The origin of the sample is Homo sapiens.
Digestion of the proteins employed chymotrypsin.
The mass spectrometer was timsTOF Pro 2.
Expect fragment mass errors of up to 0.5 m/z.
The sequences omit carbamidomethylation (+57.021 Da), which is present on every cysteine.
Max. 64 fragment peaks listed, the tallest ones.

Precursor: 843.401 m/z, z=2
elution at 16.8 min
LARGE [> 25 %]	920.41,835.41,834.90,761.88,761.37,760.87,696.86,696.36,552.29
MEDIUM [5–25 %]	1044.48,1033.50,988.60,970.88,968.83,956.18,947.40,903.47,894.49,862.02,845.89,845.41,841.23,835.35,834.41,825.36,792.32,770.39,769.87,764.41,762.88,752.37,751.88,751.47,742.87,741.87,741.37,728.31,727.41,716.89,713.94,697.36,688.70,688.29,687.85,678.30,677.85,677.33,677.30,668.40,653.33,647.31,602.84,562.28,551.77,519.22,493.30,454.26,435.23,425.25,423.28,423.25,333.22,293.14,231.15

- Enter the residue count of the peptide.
  Residue count: 14.

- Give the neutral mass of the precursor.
  1684.787 Da, from (m/z − 1.00728) × 2.

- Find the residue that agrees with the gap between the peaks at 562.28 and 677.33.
  Measured gap 115.05 versus residue mass 115.03: a match to aspartate (D).

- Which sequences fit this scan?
  FGKNDDDKLTEKEF, 0.99

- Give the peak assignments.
  333.22  b3
423.25  y3
552.29  y4
562.28  b5
653.33  y5
677.33  b6
741.37  y12²⁺
760.87  b13²⁺ or y13-H2O²⁺
769.87  y13²⁺
792.32  b7
834.41  parent-H2O²⁺
894.49  y7
920.41  b8
1033.50  b9

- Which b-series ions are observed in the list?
  b3, b5, b6, b7, b8 and b9.

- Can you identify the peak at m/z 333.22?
  m/z: 333.22 | Ion: b3 | Description: the first 3 residues (FGK), charge 1+

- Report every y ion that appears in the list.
  y3, y4, y5, y7, y12 and y13.